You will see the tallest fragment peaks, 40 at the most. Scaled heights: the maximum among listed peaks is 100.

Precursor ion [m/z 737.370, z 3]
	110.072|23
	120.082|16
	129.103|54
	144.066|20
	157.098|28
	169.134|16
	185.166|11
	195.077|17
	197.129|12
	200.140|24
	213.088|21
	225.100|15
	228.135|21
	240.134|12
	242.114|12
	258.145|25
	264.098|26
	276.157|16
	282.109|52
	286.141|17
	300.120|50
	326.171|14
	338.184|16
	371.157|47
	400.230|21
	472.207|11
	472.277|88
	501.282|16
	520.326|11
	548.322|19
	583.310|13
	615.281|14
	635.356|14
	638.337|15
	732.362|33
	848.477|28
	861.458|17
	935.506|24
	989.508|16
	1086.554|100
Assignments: [(276.157, "y2"), (472.277, "y4"), (732.362, "y6"), (989.508, "y9"), (1086.554, "y10"), (144.066, "b1"), (129.103, "y1-H2O"), (258.145, "y2-H2O"), (583.310, "y5-H2O"), (213.088, "b2-H2O"), (300.120, "b3-H2O"), (371.157, "b4-H2O"), (472.207, "b5-H2O"), (169.134, "internal-PV-CO"), (197.129, "internal-PV"), (225.100, "internal-SH"), (242.114, "internal-PGS"), (286.141, "internal-TSP"), (326.171, "internal-EPV"), (338.184, "internal-ISH"), (548.322, "internal-PISHL"), (615.281, "internal-PGSLME"), (110.072, "H immonium")]
Peptide: [Acetyl]-TSSATSPISHLPGSLMEPVEK
Estimated confidence: very likely
Modifications: acetylation on the N-terminus
Formula: C95H156N24O34S
Share of listed intensity explained: 65%
Bonds covered: 6 of 20
Species: Homo sapiens
Residues the ladder does not order: S2-L11, G13-L15, M16-E17, P18-V19, E20-K21

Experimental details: Sample: Homo sapiens. Fragmented using HCD.